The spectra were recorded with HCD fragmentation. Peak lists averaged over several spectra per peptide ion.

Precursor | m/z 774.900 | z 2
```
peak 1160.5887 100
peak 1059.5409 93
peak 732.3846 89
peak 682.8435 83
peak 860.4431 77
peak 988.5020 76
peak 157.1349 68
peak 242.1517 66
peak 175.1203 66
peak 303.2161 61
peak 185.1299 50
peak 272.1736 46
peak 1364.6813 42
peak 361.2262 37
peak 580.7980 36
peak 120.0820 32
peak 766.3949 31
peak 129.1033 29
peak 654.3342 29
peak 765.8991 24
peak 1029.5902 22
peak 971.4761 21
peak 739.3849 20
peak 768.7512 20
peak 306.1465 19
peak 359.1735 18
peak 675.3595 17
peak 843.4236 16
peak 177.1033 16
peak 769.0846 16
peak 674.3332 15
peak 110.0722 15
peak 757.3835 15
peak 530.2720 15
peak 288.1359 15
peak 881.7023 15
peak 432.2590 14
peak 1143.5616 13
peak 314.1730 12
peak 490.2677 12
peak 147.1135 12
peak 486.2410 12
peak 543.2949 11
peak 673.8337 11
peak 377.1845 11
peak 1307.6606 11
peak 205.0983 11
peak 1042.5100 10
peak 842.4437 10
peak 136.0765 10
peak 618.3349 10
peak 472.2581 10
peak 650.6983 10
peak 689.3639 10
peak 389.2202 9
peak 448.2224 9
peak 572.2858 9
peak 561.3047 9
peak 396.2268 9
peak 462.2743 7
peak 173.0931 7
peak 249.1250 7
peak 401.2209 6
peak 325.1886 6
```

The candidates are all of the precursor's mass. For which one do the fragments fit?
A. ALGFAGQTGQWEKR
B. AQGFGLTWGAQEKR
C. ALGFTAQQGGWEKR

ALGFTAQQGGWEKR, labeled C. Match counts for b and y ions: 14 for A, 5 for B and 23 for C.

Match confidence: near certain, 99%
Identified fragments:
  1160.59 y10+
  1059.54 y9+
  732.38 y6+
  682.84 y12++
  860.44 y7+
  988.50 y8+
  157.13 a2+
  242.15 b3+
  175.12 y1+
  303.22 y2+
  185.13 b2+
  1364.68 y12+
  361.23 a4+
  580.80 y10++
  120.08 immonium F
  766.39 p-NH3++
  654.33 y11++
  765.90 p-H2O++
  971.48 y8-NH3+
  739.38 y13++
  306.15 internal-GFT
  675.36 y5+
  843.42 y7-NH3+
  177.10 internal-GF-CO
  674.33 y12-NH3++
  530.27 y9++
  288.14 internal-GFT-H2O
  432.26 y3+
  1143.56 y10-NH3+
  490.27 b5+
  486.24 y8-NH3++
  543.29 b6-H2O+
  673.83 y12-H2O++
  377.18 internal-GFTA
  1307.66 y11+
  205.10 internal-GF
  1042.51 y9-NH3+
  618.33 y4+
  472.26 b5-H2O+
  689.36 b7+
  389.22 b4+
  448.22 internal-FTAQ
  572.29 y10-NH3++
  561.30 b6+
  462.27 a5+
  173.09 internal-TA
  249.13 internal-FT